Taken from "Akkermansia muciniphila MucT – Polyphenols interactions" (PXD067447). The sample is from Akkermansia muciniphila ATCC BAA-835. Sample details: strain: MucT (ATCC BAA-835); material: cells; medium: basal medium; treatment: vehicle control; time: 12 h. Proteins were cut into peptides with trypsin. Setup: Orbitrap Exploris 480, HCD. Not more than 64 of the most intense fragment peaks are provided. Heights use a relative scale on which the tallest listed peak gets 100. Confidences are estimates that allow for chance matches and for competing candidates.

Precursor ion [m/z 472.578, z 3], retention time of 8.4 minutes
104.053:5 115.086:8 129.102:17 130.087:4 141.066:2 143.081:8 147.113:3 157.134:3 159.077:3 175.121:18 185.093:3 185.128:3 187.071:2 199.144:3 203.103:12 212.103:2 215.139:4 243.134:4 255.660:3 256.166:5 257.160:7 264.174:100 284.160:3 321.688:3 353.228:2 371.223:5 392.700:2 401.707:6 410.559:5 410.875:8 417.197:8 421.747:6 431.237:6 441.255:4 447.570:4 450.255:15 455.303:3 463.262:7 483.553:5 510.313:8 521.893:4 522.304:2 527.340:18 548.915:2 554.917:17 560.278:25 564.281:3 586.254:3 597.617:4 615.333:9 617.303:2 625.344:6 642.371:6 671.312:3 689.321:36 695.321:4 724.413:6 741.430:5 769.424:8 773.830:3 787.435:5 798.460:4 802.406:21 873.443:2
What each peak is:
y1 175.121
y6 787.435
y8(2+) 522.304
y10(2+) 615.333
y10(3+) 410.559
b2 187.071
y6-18 769.424
a2 159.077
Top hit: GEGEKQIEVDRR
Confidence: 90%
Modified residues: none
Elemental formula: C57H98N20O22
Matched intensity: 10%
Order not shown by the fragments: G1-E2, G3-E4, K5-Q6, I7-R11
Likely interfering peptide: AALEEQQR (2+, m/z 472.74): b2 143.081, b3 256.166, y3 431.237, y4 560.278, y5 689.321, y6 802.406, y7 873.443